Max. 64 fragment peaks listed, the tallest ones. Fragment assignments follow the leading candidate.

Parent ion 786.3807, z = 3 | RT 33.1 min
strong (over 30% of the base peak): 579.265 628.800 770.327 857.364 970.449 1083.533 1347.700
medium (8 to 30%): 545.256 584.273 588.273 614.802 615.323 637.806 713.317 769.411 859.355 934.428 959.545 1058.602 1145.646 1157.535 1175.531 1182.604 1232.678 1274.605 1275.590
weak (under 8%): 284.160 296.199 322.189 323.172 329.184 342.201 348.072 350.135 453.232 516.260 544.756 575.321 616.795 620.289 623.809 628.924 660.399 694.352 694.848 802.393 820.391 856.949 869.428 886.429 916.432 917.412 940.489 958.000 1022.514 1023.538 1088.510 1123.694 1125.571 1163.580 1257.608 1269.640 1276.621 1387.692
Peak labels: 857.36 (y7+); 970.45 (y8+); 770.33 (y6+); 579.27 (b11-H2O++); 628.80 (b12-H2O++); 1083.53 (y9+); 934.43 (b8+); 588.27 (b11++); 1274.61 (b12+); 1157.54 (b11-H2O+); 1175.53 (b11+); 584.27 (y4+); 637.81 (b12++); 713.32 (y5+); 1182.60 (y10+); 545.26 (b10++ 13C); 820.39 (b7+); 694.85 (b13++ 13C); 694.35 (b13++); 544.76 (b10++); 453.23 (y3+); 917.41 (b8-NH3+); 322.19 (y2+); 350.14 (b3+); 1387.69 (b13+); 940.49 (y17++); 1269.64 (y11+); 1088.51 (b10+); 916.43 (b8-H2O+)
Sequence: YADQDKVNPGSVILSGEMMFR
P(correct): 99%
Modifications: none
Elemental formula: C102H161N27O33S2
Calculated monoisotopic mass: 2356.1192 Da
Share of listed intensity explained: 69%
Bond coverage: 14 of 20
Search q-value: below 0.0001
Measured neutral mass: 2356.120 Da
Order taken from the database: Y1-D3, D5-V7, P9-G10, F20-R21

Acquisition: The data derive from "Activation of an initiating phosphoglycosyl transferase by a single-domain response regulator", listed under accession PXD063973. The sample was taken from Myxococcus xanthus DK 1622. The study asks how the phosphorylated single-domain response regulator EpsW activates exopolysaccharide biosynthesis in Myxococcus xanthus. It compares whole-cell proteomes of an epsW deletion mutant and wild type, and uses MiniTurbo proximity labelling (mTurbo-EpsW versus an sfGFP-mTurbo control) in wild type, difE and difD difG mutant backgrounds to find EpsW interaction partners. The sample: strain: DK1622 background; material: cells. Digestion enzyme: trypsin. Acquired on Orbitrap Exploris 480 with HCD.